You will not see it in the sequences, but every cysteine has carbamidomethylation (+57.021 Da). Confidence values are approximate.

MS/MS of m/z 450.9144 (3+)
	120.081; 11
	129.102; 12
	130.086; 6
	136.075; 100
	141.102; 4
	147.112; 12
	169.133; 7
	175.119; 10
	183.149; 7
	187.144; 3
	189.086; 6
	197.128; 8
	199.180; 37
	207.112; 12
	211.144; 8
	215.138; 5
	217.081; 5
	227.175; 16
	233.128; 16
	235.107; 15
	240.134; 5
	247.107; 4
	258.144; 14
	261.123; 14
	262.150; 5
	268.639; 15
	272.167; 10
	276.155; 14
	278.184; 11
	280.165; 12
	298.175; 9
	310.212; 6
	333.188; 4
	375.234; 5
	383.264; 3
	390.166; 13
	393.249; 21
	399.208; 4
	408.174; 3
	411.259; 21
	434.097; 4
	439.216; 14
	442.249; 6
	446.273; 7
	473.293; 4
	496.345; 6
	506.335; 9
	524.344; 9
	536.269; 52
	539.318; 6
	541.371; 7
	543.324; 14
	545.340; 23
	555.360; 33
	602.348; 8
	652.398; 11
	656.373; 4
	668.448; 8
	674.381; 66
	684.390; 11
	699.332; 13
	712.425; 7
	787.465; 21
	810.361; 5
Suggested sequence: LPVTIQYPYEK (prob. 99%)
Monoisotopic mass: 1349.7231 Da; Mass error: -1.3 ppm; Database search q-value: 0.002; Protein match: NAD(P)H-quinone oxidoreductase subunit I, chloroplastic (ndhI, P56755); Position in protein: 36-46; Protein's organism: Arabidopsis thaliana
Peaks accounted for: 129.102 [y1-H2O], 130.086 [y1-NH3], 136.075 [Imm-Y], 147.112 [y1], 169.133 [int. PV-CO], 183.149 [a2], 187.144 [int. TI-CO], 197.128 [int. PV], 211.144 [b2], 215.138 [int. TI], 233.128 [int. YP-CO], 258.144 [y2-H2O], 261.123 [int. YP], 268.639 [y4 2+], 276.155 [y2], 280.165 [int. PVT-H2O], 298.175 [int. PVT], 310.212 [b3], 383.264 [a4], 390.166 [int. PYE], 393.249 [b4-H2O], 411.259 [b4], 439.216 [y3], 496.345 [a5], 506.335 [b5-H2O], 524.344 [b5], 536.269 [y4], 539.318 [int. PVTIQ], 652.398 [b6], 699.332 [y5], 810.361 [y6-NH3]

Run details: The sample comes from Arabidopsis thaliana. Digestion was done with trypsin. Spectra were acquired by HCD fragmentation; the instrument was Q Exactive.